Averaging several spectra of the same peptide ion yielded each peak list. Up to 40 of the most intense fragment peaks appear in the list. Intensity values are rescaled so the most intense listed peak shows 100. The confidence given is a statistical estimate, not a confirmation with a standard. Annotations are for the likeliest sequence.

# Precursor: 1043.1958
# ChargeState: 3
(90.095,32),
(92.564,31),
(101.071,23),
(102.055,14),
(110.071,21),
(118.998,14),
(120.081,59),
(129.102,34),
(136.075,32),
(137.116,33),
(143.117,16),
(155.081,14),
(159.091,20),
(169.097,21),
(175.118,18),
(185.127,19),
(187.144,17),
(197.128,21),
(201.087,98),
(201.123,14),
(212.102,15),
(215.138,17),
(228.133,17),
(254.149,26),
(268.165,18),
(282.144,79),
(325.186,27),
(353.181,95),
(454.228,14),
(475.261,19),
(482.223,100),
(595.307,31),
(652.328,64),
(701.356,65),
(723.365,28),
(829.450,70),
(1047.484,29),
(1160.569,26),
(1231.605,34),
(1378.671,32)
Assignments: imm Q (101.071), imm E (102.055), imm F (120.081), a(2) (155.081), y(1) (175.118), int AL (185.127), int TL-CO (187.144), int TL-H2O (197.128), int AE (201.087), int IS (201.123), int TL (215.138), int GAV (228.133), a(3) (254.149), b(3) (282.144), a(4) (325.186), b(4) (353.181), a(5) (454.228), y(4) (475.261), b(5) (482.223), b(6) (595.307), b(7) (652.328), y(6) (701.356), b(8) (723.365), y(7) (829.450), y(9) (1047.484), y(10) (1160.569), y(11) (1231.605), y(12) (1378.671)
Best candidate: Q[-17.0265]AVAEIGAVASGISGSGPTLFALCDKPETAQR
ID confidence: good
Molecular formula: C135H219N37O46S
Explained intensity: 79%
Cleavages seen: 14 of 31
Protein: Homoserine kinase (thrB, P00547)
Residues: 247-278
Organism: Escherichia coli
Order not fixed by the main ion series: Q1-V3, V9-L20, C24-D25, P27-E28, T29-Q31

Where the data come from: The specimen is from Escherichia coli. Fragmentation was carried out by HCD.